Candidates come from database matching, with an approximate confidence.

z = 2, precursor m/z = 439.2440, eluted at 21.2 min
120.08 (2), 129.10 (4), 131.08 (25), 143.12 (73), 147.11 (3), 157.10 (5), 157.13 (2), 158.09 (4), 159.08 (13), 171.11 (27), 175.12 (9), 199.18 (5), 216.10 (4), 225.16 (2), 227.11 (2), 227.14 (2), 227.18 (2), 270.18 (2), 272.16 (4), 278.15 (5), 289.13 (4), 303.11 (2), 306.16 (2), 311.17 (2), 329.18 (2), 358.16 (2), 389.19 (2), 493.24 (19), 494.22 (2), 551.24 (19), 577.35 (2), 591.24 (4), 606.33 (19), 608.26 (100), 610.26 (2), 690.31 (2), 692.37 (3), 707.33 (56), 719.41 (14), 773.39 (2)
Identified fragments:
* 147.11 = y1+ +K
* 278.15 = y2+ +M
* 493.24 = y4+ +SQ
* 606.33 = y5+ +L
* 719.41 = y6+ +L
* 159.08 = b2+ +SA
* 272.16 = b3+ +L
* 129.10 = y1-H2O+
* 389.19 = y3-NH3+
* 131.08 = a2+
* 311.17 = LSQ-H2O internal
* 329.18 = LSQ internal
Sequence: SALLSQMK (99%)
Modifications: none
Calculated mass: 876.4739 Da
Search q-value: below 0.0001
Protein match: Pericentrin (PCNT, O95613)
Residues: 1430-1437
Taxon: Homo sapiens
Observed mass: 876.473 Da
Order taken from the database: S1-A2, S5-Q6
Apparently also in the isolation window: GIVGGGMMR, charge 2, m/z 439.22; its peaks: b2+ 171.11, y1+ 175.12, b3+ 270.18, y2+ 306.16, y5+ 551.24, y6+ 608.26, y7+ 707.33

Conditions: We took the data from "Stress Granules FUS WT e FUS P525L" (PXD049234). organism=Homo sapiens. The study characterises the protein content of stress granules in a neural human cell model carrying wild-type FUS or the ALS-linked FUS P525L mutant. Stress granules induced by arsenite were immunoprecipitated through GFP-tagged G3BP1, with beads-only controls, in triplicate. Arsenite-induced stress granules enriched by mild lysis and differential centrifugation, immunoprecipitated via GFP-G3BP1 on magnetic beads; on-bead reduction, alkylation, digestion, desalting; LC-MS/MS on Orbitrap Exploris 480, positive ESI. Proteins were digested with trypsin. Fragmentation by HCD; spectra measured on Orbitrap Exploris 480.